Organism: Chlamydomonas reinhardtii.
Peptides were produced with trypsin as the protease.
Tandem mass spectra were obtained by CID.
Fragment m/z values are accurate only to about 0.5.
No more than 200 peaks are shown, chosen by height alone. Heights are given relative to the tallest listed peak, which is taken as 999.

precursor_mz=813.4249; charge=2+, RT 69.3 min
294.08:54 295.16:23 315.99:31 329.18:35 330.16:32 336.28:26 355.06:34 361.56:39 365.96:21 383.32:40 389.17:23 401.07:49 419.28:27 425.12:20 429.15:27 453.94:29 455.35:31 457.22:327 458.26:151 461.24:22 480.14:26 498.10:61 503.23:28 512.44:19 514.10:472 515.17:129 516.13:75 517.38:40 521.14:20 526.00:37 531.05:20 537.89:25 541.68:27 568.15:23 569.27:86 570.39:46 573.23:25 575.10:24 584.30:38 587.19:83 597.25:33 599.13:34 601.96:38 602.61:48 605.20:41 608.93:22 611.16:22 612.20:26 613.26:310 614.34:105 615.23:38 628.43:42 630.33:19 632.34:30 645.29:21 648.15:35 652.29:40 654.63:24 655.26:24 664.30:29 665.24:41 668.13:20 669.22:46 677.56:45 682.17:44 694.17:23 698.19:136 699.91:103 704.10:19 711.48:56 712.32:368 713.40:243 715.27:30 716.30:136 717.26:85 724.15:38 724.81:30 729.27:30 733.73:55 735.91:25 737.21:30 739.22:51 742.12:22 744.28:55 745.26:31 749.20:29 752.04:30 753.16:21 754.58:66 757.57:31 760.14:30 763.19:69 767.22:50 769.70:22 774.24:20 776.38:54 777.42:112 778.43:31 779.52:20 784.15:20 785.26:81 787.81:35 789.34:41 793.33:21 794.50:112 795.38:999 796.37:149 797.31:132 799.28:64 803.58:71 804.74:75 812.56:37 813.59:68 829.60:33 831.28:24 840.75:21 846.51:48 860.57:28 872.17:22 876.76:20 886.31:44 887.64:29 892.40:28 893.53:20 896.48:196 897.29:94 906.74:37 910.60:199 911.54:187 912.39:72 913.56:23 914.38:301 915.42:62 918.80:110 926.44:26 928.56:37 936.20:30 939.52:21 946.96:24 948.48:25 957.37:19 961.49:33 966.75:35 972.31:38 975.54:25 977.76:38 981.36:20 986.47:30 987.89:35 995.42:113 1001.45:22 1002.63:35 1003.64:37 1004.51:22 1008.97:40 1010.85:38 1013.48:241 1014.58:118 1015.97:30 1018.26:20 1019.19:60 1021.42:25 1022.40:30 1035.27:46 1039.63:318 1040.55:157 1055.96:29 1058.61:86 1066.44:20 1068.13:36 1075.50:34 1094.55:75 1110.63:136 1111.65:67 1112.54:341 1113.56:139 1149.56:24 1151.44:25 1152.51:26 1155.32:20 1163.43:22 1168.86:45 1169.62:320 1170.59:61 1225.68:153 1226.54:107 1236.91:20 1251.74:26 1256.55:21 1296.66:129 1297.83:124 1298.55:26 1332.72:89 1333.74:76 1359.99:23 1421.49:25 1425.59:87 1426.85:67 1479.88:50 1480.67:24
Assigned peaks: y2 at 294.08 | y3 at 457.22 | y4 at 514.10 | y4 iso1 at 515.17 | b6-H2O at 569.27 | b6 at 587.19 | y5 at 613.26 | y5 iso1 at 614.34 | b7-H2O at 698.19 | y6 at 712.32 | b7 at 716.30 | y7-NH3 at 794.50 | b9-H2O at 896.48 | b9-H2O iso1 at 897.29 | y8 at 910.60 | b9 at 914.38 | b9 iso1 at 915.42 | b10-H2O at 995.42 | b10 at 1013.48 | b10 iso1 at 1014.58 | y9 at 1039.63 | y9 iso1 at 1040.55 | b11-H2O at 1094.55 | y10 at 1110.63 | y10 iso1 at 1111.65 | b11 at 1112.54 | b11 iso1 at 1113.56 | b12 at 1169.62 | b12 iso1 at 1170.59 | y11 at 1225.68 | y11 iso1 at 1226.54 | y12 at 1296.66 | y12 iso1 at 1297.83 | b13 at 1332.72 | b13 iso1 at 1333.74 | y13 at 1425.59
Top hit: SLEADAEVVVVGYFK [99%]
Mods: none; Chemical formula: C75H116N16O24; Precursor mass error: +0.3 ppm; Explained intensity: 45%; Backbone bonds with an ion: 11 of 14; From protein: Protein disulfide-isomerase (PDI, O48949); Residues: 171-185; Precursor neutral mass: 1624.835 Da; Order taken from the database: S1-L2, F14-K15